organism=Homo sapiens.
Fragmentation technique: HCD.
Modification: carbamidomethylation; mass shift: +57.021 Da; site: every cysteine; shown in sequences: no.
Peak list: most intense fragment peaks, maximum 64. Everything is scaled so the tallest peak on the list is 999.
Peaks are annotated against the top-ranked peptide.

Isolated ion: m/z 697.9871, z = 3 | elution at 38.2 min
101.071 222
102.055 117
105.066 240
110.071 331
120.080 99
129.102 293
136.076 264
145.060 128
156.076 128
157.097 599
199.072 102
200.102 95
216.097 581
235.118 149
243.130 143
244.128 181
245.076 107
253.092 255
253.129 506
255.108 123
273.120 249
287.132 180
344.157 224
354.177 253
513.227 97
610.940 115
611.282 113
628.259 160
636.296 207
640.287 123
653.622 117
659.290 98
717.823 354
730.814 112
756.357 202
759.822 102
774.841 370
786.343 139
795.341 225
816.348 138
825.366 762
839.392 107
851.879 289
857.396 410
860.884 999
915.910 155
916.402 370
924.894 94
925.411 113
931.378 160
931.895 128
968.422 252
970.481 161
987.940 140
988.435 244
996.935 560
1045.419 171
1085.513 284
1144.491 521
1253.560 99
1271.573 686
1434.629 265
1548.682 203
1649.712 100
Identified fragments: 513.23 y4 | 628.26 y5 | 756.36 y6 | 857.40 y7 | 970.48 y8 | 1085.51 y9 | 1271.57 y11 | 636.30 y11(2+) | 1434.63 y12 | 717.82 y12(2+) | 1548.68 y13 | 774.84 y13(2+) | 1649.71 y14 | 825.37 y14(2+) | 860.88 y15(2+) | 968.42 y17(2+) | 996.94 y18(2+) | 157.10 b2 | 244.13 b3 | 916.40 b17(2+) | 243.13 y2-H2O | 839.39 y7-H2O | 1253.56 y11-H2O | 816.35 y14-H2O(2+) | 851.88 y15-H2O(2+) | 915.91 y16-H2O(2+) | 987.94 y18-H2O(2+) | 988.44 y18-NH3(2+) | 354.18 b4-H2O | 129.10 a2 | 145.06 internal-GS | 200.10 internal-QA | 216.10 internal-SQ | 245.08 internal-ED | 253.09 internal-N(+0.98)H | 255.11 internal-GSQ-H2O | 273.12 internal-GSQ | 287.13 internal-SQA | 344.16 internal-GSQA | 101.07 Imm-Q | 102.06 Imm-E | 110.07 Imm-H | 136.08 Imm-Y
Putative IDs:
1. VGSQATNYGEDLTKN(+0.98)HDEL - very strong, 99%
Modified residues: deamidation on N15
Calculated mass: 2090.9393 Da
Mass error: +0.1 ppm
Intensity explained: 77%
Source protein: Reticulocalbin-1 (RCN1, Q15293)
Species: Homo sapiens
Residues whose order the peaks leave open: G9-E10, H16-D17, E18-L19